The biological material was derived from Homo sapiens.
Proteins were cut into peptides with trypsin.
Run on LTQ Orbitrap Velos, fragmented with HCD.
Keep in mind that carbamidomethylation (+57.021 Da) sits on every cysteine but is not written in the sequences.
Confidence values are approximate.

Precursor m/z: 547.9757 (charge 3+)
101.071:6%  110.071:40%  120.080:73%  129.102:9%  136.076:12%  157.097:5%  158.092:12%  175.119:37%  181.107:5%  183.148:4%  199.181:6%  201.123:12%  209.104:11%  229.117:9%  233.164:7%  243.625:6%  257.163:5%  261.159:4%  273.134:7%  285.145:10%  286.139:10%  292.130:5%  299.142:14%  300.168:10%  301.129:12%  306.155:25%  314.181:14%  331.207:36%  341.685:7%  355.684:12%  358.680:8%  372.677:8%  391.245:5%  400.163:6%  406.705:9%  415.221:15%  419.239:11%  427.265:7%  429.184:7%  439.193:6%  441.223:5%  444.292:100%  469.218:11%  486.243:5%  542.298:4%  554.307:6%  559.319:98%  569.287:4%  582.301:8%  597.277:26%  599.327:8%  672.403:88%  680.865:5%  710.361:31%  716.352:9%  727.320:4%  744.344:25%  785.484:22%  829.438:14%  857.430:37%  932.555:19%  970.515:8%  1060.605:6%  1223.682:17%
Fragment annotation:
ion	m/z
y1	175.12
y3	331.21
y4	444.29
y5	559.32
y6	672.40
y7	785.48
y8	932.56
y9	1060.61
y10	1223.68
y11 2+	680.87
b4	419.24
b5	582.30
b6	710.36
b6 2+	355.68
b7	857.43
b8	970.52
b9 2+	542.30
y1-NH3	158.09
y2-NH3	257.16
y3-NH3	314.18
y4-NH3	427.27
a2	183.15
a4	391.25
a5	554.31
a7	829.44
int(GV-CO)	129.10
int(GV)	157.10
int(AH-CO)	181.11
int(LD-CO)	201.12
int(AH)	209.10
int(LD)	229.12
int(FL-CO)	233.16
int(FL)	261.16
int(HY-CO)	273.13
int(DLG)	286.14
int(YQ)	292.13
int(HY)	301.13
int(PAH)	306.16
int(HYQ)	429.18
int(YQF)	439.19
int(PAHY)	469.22
int(PAHYQ)	597.28
int(PAHYQF)	744.34
imm Q	101.07
imm H	110.07
imm F	120.08
imm Y	136.08
Matches:
1. LPAHYQFLLDLGVR, 99%
Calculated mass: 1640.9039 Da
Precursor error: +0.9 ppm
Explained intensity: 87%
Backbone bonds with an ion: 10 of 13
Organism: Homo sapiens
Neutral mass: 1640.905 Da
Order taken from the database: L1-A3, G12-V13